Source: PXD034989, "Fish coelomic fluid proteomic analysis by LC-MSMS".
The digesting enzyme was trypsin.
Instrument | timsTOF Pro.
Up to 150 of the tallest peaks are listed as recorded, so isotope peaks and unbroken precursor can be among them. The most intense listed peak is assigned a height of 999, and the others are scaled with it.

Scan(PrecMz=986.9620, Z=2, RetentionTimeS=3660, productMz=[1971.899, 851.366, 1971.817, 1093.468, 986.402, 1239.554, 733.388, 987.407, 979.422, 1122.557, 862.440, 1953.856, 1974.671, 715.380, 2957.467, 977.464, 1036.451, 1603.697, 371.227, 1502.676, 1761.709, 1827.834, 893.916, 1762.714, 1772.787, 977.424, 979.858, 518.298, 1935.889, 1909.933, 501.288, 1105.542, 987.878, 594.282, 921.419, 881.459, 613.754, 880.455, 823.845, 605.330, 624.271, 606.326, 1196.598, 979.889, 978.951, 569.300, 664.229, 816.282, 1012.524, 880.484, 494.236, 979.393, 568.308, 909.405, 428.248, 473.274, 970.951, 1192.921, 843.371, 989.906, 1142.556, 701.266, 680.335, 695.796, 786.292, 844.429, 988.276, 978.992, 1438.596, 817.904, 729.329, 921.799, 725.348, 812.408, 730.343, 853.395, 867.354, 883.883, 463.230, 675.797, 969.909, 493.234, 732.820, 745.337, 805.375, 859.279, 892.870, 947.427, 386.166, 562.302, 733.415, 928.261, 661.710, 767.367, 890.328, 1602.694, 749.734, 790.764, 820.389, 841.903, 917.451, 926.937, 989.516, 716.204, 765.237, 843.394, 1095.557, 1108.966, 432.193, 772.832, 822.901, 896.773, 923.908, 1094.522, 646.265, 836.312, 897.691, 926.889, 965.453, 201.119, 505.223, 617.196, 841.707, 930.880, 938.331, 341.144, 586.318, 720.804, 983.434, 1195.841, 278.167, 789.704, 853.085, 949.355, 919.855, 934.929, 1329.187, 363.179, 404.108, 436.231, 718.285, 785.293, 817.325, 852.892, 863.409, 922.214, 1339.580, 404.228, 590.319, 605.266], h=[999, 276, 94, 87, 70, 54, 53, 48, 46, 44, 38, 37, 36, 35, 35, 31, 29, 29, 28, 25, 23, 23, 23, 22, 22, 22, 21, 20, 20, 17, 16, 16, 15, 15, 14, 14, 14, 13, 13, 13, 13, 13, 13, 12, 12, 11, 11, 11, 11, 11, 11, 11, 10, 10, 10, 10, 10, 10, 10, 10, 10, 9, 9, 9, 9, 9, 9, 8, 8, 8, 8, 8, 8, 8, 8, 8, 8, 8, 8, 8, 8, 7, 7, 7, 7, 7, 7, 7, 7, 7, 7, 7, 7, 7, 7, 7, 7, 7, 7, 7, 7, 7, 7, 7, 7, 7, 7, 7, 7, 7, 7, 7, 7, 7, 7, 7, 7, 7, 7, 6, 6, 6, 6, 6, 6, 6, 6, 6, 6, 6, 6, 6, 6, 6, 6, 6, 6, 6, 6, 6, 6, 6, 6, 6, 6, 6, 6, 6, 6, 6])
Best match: SIAVFSQFGGQPC(+57.02)TGSSSR - 0.99
Modifications: carbamidomethylation on C13
Elemental formula: C83H129N25O29S
Monoisotopic mass: 1971.9109 Da
Mass error: -0.7 ppm
Explained intensity: 25%
Backbone bonds with an ion: 11 of 18
Measured neutral mass: 1971.909 Da
Order not fixed by the main ion series: S1-I2, A3-V4, P12-C13, G15-R19
Peak labels:
371.227 → b4
493.234 → y5
518.298 → b5
594.282 → y6
605.330 → b6
675.797 → y13-H2O++
715.380 → b7-H2O
733.388 → b7
851.366 → y8
862.440 → b8-H2O
880.455 → b8
881.459 → b8 13C
934.929 → y18-NH3++
977.464 → b10-NH3
979.422 → y9
1036.451 → y10
1093.468 → y11
1105.542 → b11-NH3
1122.557 → b11
1438.596 → y14-NH3
1602.694 → y15
1772.787 → y17